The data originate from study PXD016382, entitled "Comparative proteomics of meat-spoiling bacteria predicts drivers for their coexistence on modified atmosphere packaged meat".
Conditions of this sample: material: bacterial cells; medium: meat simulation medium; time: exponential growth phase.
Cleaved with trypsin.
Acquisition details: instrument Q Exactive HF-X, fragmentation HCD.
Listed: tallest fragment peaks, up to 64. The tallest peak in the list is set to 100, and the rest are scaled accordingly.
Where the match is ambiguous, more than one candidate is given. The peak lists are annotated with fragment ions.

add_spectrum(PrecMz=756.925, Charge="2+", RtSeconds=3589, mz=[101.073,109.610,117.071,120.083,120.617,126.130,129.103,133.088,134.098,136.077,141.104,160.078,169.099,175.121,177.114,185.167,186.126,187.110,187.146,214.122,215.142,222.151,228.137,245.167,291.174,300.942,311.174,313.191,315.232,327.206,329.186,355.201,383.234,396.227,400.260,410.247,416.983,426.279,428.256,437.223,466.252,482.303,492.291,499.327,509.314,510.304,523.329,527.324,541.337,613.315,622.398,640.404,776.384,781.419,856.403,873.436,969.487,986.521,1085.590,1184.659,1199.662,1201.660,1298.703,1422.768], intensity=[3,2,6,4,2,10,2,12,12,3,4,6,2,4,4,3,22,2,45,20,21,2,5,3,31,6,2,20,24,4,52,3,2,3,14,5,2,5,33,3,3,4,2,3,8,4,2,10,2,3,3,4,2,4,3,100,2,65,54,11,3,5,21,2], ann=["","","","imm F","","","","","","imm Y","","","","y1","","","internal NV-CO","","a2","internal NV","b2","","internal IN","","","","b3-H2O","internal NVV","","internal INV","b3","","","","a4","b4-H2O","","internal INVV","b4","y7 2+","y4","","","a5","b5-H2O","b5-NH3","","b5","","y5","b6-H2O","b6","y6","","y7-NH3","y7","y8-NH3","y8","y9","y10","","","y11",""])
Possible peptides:
  TINVVLPYFGYAR | very high
Calculated monoisotopic mass: 1511.8136 Da; Share of listed intensity explained: 77%; Bonds covered: 9 of 12; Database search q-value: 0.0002